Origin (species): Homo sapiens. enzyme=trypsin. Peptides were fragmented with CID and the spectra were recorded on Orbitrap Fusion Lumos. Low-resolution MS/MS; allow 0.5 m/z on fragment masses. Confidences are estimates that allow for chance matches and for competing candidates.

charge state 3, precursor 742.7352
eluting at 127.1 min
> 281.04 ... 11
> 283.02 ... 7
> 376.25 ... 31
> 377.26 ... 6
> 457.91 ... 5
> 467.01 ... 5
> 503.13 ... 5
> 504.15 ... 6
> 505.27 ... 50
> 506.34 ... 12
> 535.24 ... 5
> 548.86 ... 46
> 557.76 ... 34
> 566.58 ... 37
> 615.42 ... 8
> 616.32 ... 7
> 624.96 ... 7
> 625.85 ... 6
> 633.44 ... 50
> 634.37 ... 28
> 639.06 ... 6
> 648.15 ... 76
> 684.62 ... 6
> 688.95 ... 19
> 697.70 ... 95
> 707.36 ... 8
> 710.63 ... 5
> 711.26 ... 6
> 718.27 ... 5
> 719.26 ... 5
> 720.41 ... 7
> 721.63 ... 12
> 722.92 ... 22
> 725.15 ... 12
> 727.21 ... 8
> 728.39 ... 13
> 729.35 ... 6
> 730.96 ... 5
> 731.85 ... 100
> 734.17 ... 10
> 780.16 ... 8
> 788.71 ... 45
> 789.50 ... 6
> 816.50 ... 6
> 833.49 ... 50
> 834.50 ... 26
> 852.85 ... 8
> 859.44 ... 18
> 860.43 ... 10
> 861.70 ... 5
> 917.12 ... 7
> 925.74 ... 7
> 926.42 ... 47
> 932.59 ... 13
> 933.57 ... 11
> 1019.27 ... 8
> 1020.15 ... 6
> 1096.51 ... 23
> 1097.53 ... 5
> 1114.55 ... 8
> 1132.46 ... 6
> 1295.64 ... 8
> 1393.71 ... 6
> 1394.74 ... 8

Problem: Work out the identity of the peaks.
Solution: 376.25 is y1+ | 505.27 is y2+ | 633.44 is y3+ | 833.49 is y5+ | 932.59 is y6+ | 467.01 is y6++ | 684.62 is y10++ | 728.39 is b5+ | 859.44 is b6+ | 566.58 is b9++ | 648.15 is b10++ | 1393.71 is b11+ | 697.70 is b11++ | 926.42 is b15++ | 816.50 is y5-NH3+ | 624.96 is y9-H2O++ | 1114.55 is b9-NH3+ | 731.85 is b12-H2O++ | 788.71 is b13-H2O++ | 917.12 is b15-H2O++ | 615.42 is b4+ or y3-H2O+ | 377.26 is y1+ M+1 | 506.34 is y2+ M+1 | 729.35 is b5+ M+1 | 834.50 is y5+ M+1 | 860.43 is b6+ M+1

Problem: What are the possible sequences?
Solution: (tmt)-AAQDLMTNGYVSLQEK(tmt)
Certainty: 0.99

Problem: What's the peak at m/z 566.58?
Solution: Peak at m/z 566.58, assigned b9++: the first 9 residues (AAQDLMTNG), charge 2+.

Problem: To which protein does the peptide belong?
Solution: S-adenosyl-L-methionine-dependent tRNA 4-demethylwyosine synthase TYW1 (TYW1, Q9NV66), residues 57 to 72.

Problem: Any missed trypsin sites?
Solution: None present.

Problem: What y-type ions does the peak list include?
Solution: y1, y2, y3, y5, y6 and y10.